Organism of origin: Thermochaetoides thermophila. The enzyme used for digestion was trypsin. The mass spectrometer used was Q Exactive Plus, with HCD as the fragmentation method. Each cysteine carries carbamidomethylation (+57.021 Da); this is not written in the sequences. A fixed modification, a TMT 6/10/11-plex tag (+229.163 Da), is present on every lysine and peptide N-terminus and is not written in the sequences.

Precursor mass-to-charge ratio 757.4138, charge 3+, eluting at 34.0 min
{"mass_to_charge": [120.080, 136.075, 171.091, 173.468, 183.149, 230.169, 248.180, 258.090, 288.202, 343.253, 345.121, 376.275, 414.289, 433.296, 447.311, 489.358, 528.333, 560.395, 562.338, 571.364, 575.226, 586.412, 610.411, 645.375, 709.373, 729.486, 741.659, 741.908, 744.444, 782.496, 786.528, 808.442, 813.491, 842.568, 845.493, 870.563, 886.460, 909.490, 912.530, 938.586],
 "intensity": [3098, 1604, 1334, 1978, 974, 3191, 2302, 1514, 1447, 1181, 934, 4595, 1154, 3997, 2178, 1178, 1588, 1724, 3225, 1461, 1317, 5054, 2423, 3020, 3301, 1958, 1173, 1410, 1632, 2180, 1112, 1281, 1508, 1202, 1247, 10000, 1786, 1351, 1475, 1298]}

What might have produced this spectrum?
IGPLFLPCSFTVM(+15.99)EGK [99%]

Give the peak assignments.
y1 376.28
y2 433.30
y3 562.34
y4 709.37
y5 808.44
y6 909.49
b1 343.25
b4 610.41
b6 870.56
y4-CH4SO 645.38
y5-CH4SO 744.44
y6-CH4SO 845.49
a6 842.57
internal PCS 345.12
F immonium 120.08
cleaved tag 230.17